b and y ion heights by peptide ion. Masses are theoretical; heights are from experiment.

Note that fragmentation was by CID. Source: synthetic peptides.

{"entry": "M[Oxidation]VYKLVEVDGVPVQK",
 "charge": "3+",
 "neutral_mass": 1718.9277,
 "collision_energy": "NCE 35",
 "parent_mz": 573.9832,
 "mz": [236.150, 247.111, 275.171, 314.195, 326.180, 371.708, 374.240, 375.715, 410.174, 421.243, 440.236, 471.293, 485.764, 489.770, 535.298, 538.269, 547.284, 625.328, 627.382, 651.353, 655.888, 673.855, 723.389, 737.419, 742.409, 750.422, 786.953, 787.418, 841.478, 879.464, 970.520, 978.533, 1093.560, 1150.581, 1249.650, 1346.702, 1445.771],
 "intensity": [3, 5, 2, 1, 3, 5, 2, 5, 4, 13, 32, 100, 6, 33, 2, 7, 46, 56, 53, 6, 6, 2, 3, 37, 59, 18, 6, 12, 13, 39, 4, 7, 1, 7, 5, 1, 1],
 "ann": ["y4++", "b2", "y2", "y6++", "b5++", "y7++", "y3", "b6++", "b3", "y8++", "b7++", "y4", "y9++", "b8++", "y10++", "b4", "b9++", "b11++", "y6", "b5", "y12++", "b12++", "b13++", "y13++", "y7", "b6", "y14++", "b14++", "y8", "b7", "y9", "b8", "b9", "b10", "b11", "b12", "b13"]}

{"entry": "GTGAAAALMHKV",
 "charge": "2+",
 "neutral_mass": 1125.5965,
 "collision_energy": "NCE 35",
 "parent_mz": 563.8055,
 "mz": [159.076, 216.098, 246.181, 287.135, 349.705, 358.172, 383.240, 385.223, 420.742, 429.209, 441.219, 456.260, 484.771, 500.246, 505.266, 514.281, 535.295, 613.330, 627.365, 698.402, 744.371, 769.439, 840.476, 881.430, 911.513, 968.535, 1009.525],
 "intensity": [1, 2, 24, 9, 1, 10, 32, 4, 14, 7, 2, 14, 67, 6, 43, 100, 11, 10, 38, 67, 7, 70, 55, 44, 4, 13, 1],
 "ann": ["b2", "b3", "y2", "b4", "y6++", "b5", "y3", "y7++", "y8++", "b6", "b10++", "y9++", "y10++", "b7", "b11++", "y4", "y11++", "b8", "y5", "y6", "b9", "y7", "y8", "b10", "y9", "y10", "b11"]}

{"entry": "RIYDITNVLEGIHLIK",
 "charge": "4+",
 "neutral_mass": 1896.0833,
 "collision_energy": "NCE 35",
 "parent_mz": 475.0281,
 "mz": [147.113, 170.785, 187.144, 217.132, 227.487, 255.674, 260.197, 270.192, 308.196, 312.216, 331.187, 340.726, 341.218, 379.233, 381.711, 405.248, 412.915, 433.256, 438.732, 450.610, 461.790, 488.267, 488.952, 510.340, 511.324, 543.307, 544.809, 546.638, 548.283, 568.345, 581.001, 584.333, 609.330, 618.869, 623.424, 661.367, 675.411, 680.445, 694.383, 732.925, 762.414, 809.488, 819.454, 876.457, 922.572, 975.526],
 "intensity": [1, 1, 1, 5, 2, 1, 1, 3, 1, 3, 15, 6, 5, 17, 37, 11, 29, 4, 10, 5, 100, 27, 1, 1, 15, 1, 4, 1, 27, 41, 2, 1, 3, 59, 1, 26, 4, 2, 1, 1, 5, 1, 1, 8, 1, 1],
 "ann": ["y1", "y4+++", "y3++", "b3++", "y6+++", "y4++", "y2", "b2", "y8+++", "y5++", "b5++", "y6++", "y9+++", "y10+++", "b6++", "y7++", "y11+++", "b3", "b7++", "y12+++", "y8++", "b8++", "y13+++", "y4", "y9++", "y14+++", "b9++", "b14+++", "b4", "y10++", "y15+++", "b15+++", "b10++", "y11++", "y5", "b5", "y12++", "y6", "b12++", "y13++", "b6", "y7", "b14++", "b7", "y8", "b8"]}

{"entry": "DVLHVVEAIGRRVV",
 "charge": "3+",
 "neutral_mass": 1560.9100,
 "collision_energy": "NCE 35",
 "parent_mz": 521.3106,
 "mz": [187.132, 215.103, 217.155, 233.126, 265.182, 293.693, 328.187, 332.195, 350.235, 373.256, 385.753, 432.235, 450.275, 465.246, 488.777, 499.809, 529.357, 549.343, 564.314, 586.378, 595.338, 617.873, 663.382, 673.389, 674.415, 699.462, 722.923, 723.949, 770.500, 792.425, 863.462, 899.542, 976.546, 998.611, 1033.568, 1097.679],
 "intensity": [16, 11, 1, 1, 1, 1, 2, 1, 3, 1, 18, 1, 100, 10, 24, 32, 1, 64, 6, 1, 1, 80, 1, 1, 62, 1, 1, 1, 1, 5, 1, 1, 1, 1, 1, 1],
 "ann": ["y3++", "b2", "y2", "b4++", "y4++", "y5++", "b3", "b6++", "y6++", "y3", "y7++", "b8++", "y8++", "b4", "b9++", "y9++", "y4", "y10++", "b5", "y5", "b11++", "y11++", "b6", "b12++", "y12++", "y6", "b13++", "y13++", "y7", "b7", "b8", "y8", "b9", "y9", "b10", "y10"]}

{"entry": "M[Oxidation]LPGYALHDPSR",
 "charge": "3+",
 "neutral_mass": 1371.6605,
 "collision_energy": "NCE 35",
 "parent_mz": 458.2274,
 "mz": [175.119, 261.127, 262.151, 306.148, 358.180, 359.204, 398.209, 415.201, 450.226, 474.231, 479.741, 508.251, 556.778, 578.264, 611.290, 613.320, 649.301, 724.374, 762.385, 795.411, 1015.496],
 "intensity": [1, 10, 1, 1, 1, 3, 1, 1, 2, 1, 1, 2, 100, 1, 1, 2, 1, 1, 1, 1, 1],
 "ann": ["y1", "b2", "y2", "y5++", "b3", "y3", "y7++", "b4", "b8++", "y4", "y8++", "y9++", "y10++", "b5", "y5", "y11++", "b6", "y6", "b7", "y7", "y9"]}

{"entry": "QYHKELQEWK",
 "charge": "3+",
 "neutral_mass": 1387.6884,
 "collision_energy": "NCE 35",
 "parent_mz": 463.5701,
 "mz": [147.113, 167.100, 215.098, 231.621, 279.145, 292.129, 333.192, 343.666, 352.192, 400.208, 416.714, 429.188, 462.235, 464.238, 480.761, 528.759, 549.291, 557.283, 590.293, 621.799, 630.822, 686.326, 703.377, 799.410, 832.420, 960.515],
 "intensity": [4, 1, 1, 1, 1, 2, 100, 1, 2, 5, 2, 2, 1, 1, 22, 28, 35, 2, 10, 10, 7, 8, 8, 2, 6, 1],
 "ann": ["y1", "y2++", "b3++", "y3++", "b4++", "b2", "y2", "b5++", "y5++", "b6++", "y6++", "b3", "y3", "b7++", "y7++", "b8++", "y8++", "b4", "y4", "b9++", "y9++", "b5", "y5", "b6", "y6", "y7"]}

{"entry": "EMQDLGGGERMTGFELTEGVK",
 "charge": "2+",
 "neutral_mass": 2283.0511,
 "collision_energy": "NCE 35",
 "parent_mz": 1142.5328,
 "mz": [389.149, 432.245, 504.176, 533.293, 537.238, 540.782, 606.302, 617.260, 646.377, 674.281, 681.792, 684.353, 731.303, 748.874, 755.327, 775.420, 777.385, 788.324, 805.896, 819.848, 834.406, 876.390, 917.367, 922.488, 926.914, 979.509, 991.435, 1012.491, 1019.946, 1073.468, 1080.557, 1204.509, 1211.598, 1305.556, 1362.578, 1367.699, 1496.741, 1509.646, 1553.763, 1610.784, 1638.689, 1667.806, 1751.773, 1780.890, 1852.820, 1895.917, 1981.863],
 "intensity": [8, 27, 7, 49, 6, 3, 4, 11, 81, 7, 3, 14, 7, 4, 11, 40, 16, 66, 24, 10, 44, 10, 36, 16, 15, 68, 16, 27, 27, 34, 52, 29, 30, 49, 36, 67, 9, 47, 19, 23, 100, 35, 81, 6, 21, 7, 52],
 "ann": ["b3", "y4", "b4", "y5", "b10++", "y10++", "y11++", "b5", "y6", "b6", "b13++", "y12++", "b7", "y13++", "b14++", "y7", "y14++", "b8", "y15++", "b15++", "y16++", "b16++", "b9", "y8", "b17++", "y9", "b18++", "y19++", "b19++", "b10", "y10", "b11", "y11", "b12", "b13", "y12", "y13", "b14", "y14", "y15", "b15", "y16", "b16", "y17", "b17", "y18", "b18"]}

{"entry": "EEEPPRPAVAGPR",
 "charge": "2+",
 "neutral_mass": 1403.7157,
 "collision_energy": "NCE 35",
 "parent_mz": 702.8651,
 "mz": [259.092, 272.172, 329.193, 334.198, 388.135, 400.230, 412.248, 418.201, 460.775, 485.188, 499.299, 503.254, 509.301, 567.283, 570.336, 573.823, 582.241, 615.809, 638.344, 667.389, 738.342, 823.490, 835.394, 906.432, 920.542, 1005.500, 1017.595, 1076.537, 1133.559, 1230.611],
 "intensity": [1, 1, 1, 2, 1, 3, 2, 1, 3, 1, 1, 1, 100, 1, 2, 28, 1, 2, 16, 19, 3, 1, 1, 1, 1, 1, 1, 3, 2, 1],
 "ann": ["b2", "y2", "y3", "y7++", "b3", "y4", "y8++", "b7++", "y9++", "b4", "y5", "b9++", "y10++", "b11++", "y6", "y11++", "b5", "b12++", "y12++", "y7", "b6", "y8", "b7", "b8", "y9", "b9", "y10", "b10", "b11", "b12"]}

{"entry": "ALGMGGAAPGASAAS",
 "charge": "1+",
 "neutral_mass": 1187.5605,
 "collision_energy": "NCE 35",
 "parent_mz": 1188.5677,
 "mz": [463.215, 558.270, 560.267, 629.308, 631.305, 702.342, 726.360, 759.363, 783.382, 816.385, 854.419, 941.451, 947.425, 1004.447, 1012.488, 1083.525, 1117.531],
 "intensity": [1, 1, 100, 9, 19, 2, 2, 2, 5, 6, 18, 12, 2, 18, 29, 51, 1],
 "ann": ["y6", "b7", "y7", "b8", "y8", "y9", "b9", "y10", "b10", "y11", "b11", "b12", "y12", "y13", "b13", "b14", "y14"]}

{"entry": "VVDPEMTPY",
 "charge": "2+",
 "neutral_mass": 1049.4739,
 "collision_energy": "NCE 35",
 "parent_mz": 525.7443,
 "mz": [182.081, 199.144, 279.134, 314.171, 380.182, 411.224, 511.222, 540.266, 640.265, 671.307, 737.317, 772.355, 852.344, 869.407, 951.413],
 "intensity": [75, 3, 100, 9, 43, 12, 13, 6, 9, 34, 41, 25, 6, 70, 1],
 "ann": ["y1", "b2", "y2", "b3", "y3", "b4", "y4", "b5", "y5", "b6", "y6", "b7", "y7", "b8", "y8"]}

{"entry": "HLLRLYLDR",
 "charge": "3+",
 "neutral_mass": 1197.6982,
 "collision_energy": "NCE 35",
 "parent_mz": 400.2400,
 "mz": [145.577, 175.119, 202.119, 251.150, 260.671, 283.650, 290.146, 317.213, 340.192, 364.234, 403.230, 418.243, 455.287, 474.785, 512.801, 520.335, 531.327, 566.293, 633.419, 679.377, 796.483, 909.567],
 "intensity": [1, 15, 1, 18, 5, 1, 2, 1, 1, 1, 1, 2, 3, 50, 25, 1, 100, 4, 1, 3, 1, 1],
 "ann": ["y2++", "y1", "y3++", "b2", "b4++", "y4++", "y2", "b5++", "y5++", "b3", "y3", "y6++", "b7++", "y7++", "b8++", "b4", "y8++", "y4", "b5", "y5", "b6", "b7"]}

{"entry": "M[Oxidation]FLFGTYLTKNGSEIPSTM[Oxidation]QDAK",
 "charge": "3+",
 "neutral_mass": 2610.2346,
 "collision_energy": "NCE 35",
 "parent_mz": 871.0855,
 "mz": [295.111, 304.639, 333.177, 355.163, 408.195, 447.205, 461.235, 503.747, 555.264, 568.269, 608.271, 611.785, 612.285, 640.295, 695.347, 697.317, 709.319, 713.333, 738.863, 761.364, 796.351, 803.385, 811.888, 859.927, 876.396, 893.403, 908.453, 989.480, 1000.486, 1002.493, 1006.487, 1028.996, 1090.528, 1102.531, 1135.530, 1159.073, 1197.553, 1218.623, 1222.562, 1232.607, 1279.583, 1332.666, 1389.687, 1393.626, 1476.719, 1605.762, 1622.769, 1718.846],
 "intensity": [2, 1, 1, 1, 7, 12, 1, 3, 3, 2, 2, 2, 3, 1, 5, 3, 4, 7, 5, 7, 12, 38, 7, 46, 2, 100, 3, 4, 3, 1, 8, 17, 5, 20, 6, 4, 3, 3, 2, 2, 1, 1, 1, 1, 1, 1, 1, 4],
 "ann": ["b2", "y5++", "y3", "y6++", "b3", "y8++", "y4", "y9++", "b4", "y10++", "y5", "y11++", "b5", "y12++", "b12++", "y13++", "y6", "b6", "b13++", "y14++", "y7", "b14++", "y15++", "b15++", "b7", "y8", "b16++", "b8", "y18++", "b18++", "y9", "y19++", "b9", "y20++", "y10", "y21++", "b21++", "b10", "y11", "y22++", "y12", "b11", "b12", "y13", "b13", "b14", "y15", "b15"]}